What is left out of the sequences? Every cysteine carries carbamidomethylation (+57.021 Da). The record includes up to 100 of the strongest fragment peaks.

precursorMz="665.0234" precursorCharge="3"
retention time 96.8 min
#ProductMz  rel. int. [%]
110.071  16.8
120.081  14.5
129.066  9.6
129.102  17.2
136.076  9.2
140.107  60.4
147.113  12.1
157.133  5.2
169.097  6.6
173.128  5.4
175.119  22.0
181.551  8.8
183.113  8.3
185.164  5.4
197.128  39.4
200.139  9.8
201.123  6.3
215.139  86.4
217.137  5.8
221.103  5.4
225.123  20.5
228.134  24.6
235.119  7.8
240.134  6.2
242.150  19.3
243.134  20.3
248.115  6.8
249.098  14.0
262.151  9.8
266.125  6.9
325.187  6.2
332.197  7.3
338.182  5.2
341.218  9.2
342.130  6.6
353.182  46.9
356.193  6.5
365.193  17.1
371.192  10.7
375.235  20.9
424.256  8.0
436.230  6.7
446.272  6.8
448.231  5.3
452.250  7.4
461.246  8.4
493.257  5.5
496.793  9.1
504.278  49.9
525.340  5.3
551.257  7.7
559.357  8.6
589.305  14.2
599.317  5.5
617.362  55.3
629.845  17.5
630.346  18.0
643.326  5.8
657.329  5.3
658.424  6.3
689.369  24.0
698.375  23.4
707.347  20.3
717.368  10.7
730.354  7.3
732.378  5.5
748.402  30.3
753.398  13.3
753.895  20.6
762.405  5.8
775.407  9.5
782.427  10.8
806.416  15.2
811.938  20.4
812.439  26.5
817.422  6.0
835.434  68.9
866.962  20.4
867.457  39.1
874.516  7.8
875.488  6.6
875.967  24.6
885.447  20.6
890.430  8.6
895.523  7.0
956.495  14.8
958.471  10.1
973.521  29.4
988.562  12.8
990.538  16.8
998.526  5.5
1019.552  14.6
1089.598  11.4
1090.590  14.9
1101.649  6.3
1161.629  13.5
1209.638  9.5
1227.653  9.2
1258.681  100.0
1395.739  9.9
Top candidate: EIQVQHPAAK[Propionyl]SMIEISR
P(correct): 90%
Other contenders: none
Modifications: propionylation on K10 | Theoretical neutral mass: 1992.0462 Da | Error: +1.1 ppm | Cleavages seen: 15 of 16 | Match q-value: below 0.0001 | Source protein: T-complex protein 1 subunit gamma (CCT3, P49368) | Protein positions: 69-85 | Taxon: Homo sapiens | Order taken from the database: E1-I2
Labelled peaks:
110.07,imm(H)
169.10,internal PA
173.13,internal IS-CO
175.12,y_1
183.11,internal IS-H2O
200.14,internal QV-CO
201.12,internal IS
215.14,a_2
225.12,b_2-H2O
228.13,internal QV
235.12,internal HP
240.13,internal PAA
242.15,internal IQ
243.13,b_2
262.15,y_2
266.13,internal QH
341.22,internal IQV
353.18,b_3-H2O
356.19,internal QVQ
365.19,internal VQH
371.19,b_3
375.24,y_3
424.26,internal PAAK[Propionyl]
452.25,b_4-H2O
504.28,y_4
617.36,y_5
629.85,y_11^2+
630.35,y_11^2+ M+1
689.37,y_12-H2O^2+
698.38,y_12^2+
717.37,b_6-H2O
748.40,y_6
753.40,y_13-H2O^2+
753.90,y_13-NH3^2+
762.41,y_13^2+
811.94,y_14^2+
812.44,y_14^2+ M+1
817.42,y_7-H2O
835.43,y_7
866.96,y_15-H2O^2+
867.46,y_15-NH3^2+
875.97,y_15^2+
956.50,b_9-H2O
1019.55,y_8
1090.59,y_9
1161.63,y_10
1227.65,b_11-H2O
1258.68,y_11
1395.74,y_12

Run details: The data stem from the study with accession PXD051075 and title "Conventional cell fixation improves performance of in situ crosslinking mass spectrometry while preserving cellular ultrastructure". Organisms in this study: Escherichia coli and Homo sapiens. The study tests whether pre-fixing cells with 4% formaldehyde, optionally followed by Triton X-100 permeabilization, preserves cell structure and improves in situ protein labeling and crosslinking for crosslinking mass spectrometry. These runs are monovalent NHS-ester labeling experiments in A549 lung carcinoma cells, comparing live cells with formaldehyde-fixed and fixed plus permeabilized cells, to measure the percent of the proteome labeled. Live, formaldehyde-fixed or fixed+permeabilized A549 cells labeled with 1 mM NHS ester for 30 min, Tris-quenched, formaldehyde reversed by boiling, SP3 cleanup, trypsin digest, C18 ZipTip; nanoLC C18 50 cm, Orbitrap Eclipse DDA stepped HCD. Conditions of this sample: strain: A549; material: cells; treatment: 4% formaldehyde fixation; dose: 1 mM labeling reagent; time: 30 min labeling; medium: Ham's F-12K with 10% FBS. Proteolysis: trypsin. Spectra were acquired by HCD fragmentation; the instrument was Orbitrap Eclipse.